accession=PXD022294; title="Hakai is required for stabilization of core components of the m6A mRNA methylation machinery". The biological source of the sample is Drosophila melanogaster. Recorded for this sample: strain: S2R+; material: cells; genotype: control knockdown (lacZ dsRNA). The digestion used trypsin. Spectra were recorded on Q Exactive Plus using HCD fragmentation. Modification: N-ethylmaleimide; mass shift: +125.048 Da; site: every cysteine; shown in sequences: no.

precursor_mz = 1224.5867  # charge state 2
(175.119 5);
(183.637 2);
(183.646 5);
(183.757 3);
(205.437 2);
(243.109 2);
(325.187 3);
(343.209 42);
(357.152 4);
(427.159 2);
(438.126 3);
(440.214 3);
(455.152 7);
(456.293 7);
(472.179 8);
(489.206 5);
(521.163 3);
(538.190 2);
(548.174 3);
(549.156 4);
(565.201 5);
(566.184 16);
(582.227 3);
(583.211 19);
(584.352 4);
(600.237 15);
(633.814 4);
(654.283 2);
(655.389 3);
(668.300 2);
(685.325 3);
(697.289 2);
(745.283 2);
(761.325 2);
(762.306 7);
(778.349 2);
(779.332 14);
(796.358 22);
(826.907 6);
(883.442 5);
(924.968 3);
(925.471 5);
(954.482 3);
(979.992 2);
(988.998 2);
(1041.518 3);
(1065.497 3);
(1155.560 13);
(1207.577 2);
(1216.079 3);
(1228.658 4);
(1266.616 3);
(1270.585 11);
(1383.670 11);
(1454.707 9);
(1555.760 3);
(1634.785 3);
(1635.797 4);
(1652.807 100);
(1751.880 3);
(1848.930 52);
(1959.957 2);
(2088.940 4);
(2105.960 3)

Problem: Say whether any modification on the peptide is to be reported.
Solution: The answer is no.

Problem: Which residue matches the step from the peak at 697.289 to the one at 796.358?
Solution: The interval measures 99.069 and matches valine (V), residue mass 99.068.

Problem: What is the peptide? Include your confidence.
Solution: GADNNQPVPTALDNSACAQIPAR (0.99)

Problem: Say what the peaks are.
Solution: {"y_1": 175.12, "int(NQ)": 243.11, "int(QPV)": 325.19, "y_3": 343.21, "int(NNQ)": 357.15, "b_5-NH3": 455.15, "y_4": 456.29, "b_5": 472.18, "b_6-H2O": 582.23, "b_6-NH3": 583.21, "y_5": 584.35, "b_6": 600.24, "y_6": 655.39, "b_7": 697.29, "b_8-H2O": 778.35, "b_8-NH3": 779.33, "b_8": 796.36, "y_15++": 826.91, "y_7": 883.44, "y_17++": 924.97, "y_17++ M+1": 925.47, "y_8": 954.48, "y_18-H2O++": 979.99, "y_18++": 989.00, "y_9": 1041.52, "b_11": 1065.50, "y_10": 1155.56, "prec-NH3++": 1216.08, "y_11": 1270.59, "y_12": 1383.67, "y_13": 1454.71, "y_14": 1555.76, "y_15-H2O": 1634.79, "y_15-H2O M+1": 1635.80, "y_15": 1652.81, "y_16": 1751.88, "y_17": 1848.93, "y_18-NH3": 1959.96, "b_20-NH3": 2088.94, "b_20": 2105.96}

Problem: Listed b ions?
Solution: b5, b6, b7, b8, b11 and b20.

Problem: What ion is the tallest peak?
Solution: The ion y_15 gives the peak at m/z 1652.807; it corresponds to the last 15 residues (PTALDNSACAQIPAR), charge 1+.

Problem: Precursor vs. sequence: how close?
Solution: Using the theoretical m/z of 1224.5822, one obtains an error of +3.6 ppm.

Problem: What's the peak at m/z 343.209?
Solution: m/z 343.209 represents y_3, namely the last 3 residues (PAR), charge 1+.